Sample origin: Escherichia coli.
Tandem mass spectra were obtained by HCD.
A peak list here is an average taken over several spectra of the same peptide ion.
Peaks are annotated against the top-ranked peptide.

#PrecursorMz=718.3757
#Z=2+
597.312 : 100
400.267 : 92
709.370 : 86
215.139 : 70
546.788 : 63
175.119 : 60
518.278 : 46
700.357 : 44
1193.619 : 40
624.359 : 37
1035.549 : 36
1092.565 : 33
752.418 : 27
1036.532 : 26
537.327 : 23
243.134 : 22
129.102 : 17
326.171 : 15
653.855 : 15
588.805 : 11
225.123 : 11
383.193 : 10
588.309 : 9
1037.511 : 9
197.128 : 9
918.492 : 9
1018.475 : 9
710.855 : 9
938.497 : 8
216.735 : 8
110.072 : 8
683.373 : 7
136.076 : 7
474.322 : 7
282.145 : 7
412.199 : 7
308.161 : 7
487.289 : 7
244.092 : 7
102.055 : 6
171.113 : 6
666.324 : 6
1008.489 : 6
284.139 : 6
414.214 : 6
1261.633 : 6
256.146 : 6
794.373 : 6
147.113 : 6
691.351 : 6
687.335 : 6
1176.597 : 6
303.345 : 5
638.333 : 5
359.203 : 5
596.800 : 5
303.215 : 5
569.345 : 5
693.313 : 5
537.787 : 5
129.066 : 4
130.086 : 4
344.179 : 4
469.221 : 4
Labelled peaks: y1 (175.119) | y2 (303.215) | y3 (400.267) | y4 (537.327) | y5 (624.359) | y6 (752.418) | y7 (938.497) | y8 (1035.549) | y8^2+ (518.278) | y9 (1092.565) | y9^2+ (546.788) | y10 (1193.619) | y10^2+ (597.312) | y11^2+ (653.855) | b2 (243.134) | b3 (344.179) | b11 (1261.633) | y9-H2O^2+ (537.787) | y10-NH3 (1176.597) | y10-H2O^2+ (588.309) | y10-NH3^2+ (588.805) | b2-H2O (225.123) | b3-H2O (326.171) | b4-H2O (383.193) | b6-H2O (666.324) | b9-H2O (1018.475) | a1 (102.055) | a2 (215.139) | precursor-H2O^2+ (709.370) | PW-CO internal (256.146) | PW internal (284.139) | PWQ internal (412.199) | GPWQ internal (469.221) | immonium H (110.072)
ID: EITGPWQSHPKR (near certain)
Molecular formula: C64H98N20O18
Calculated mass: 1434.7368 Da
Explained intensity: 77%
Bond coverage: 11 of 11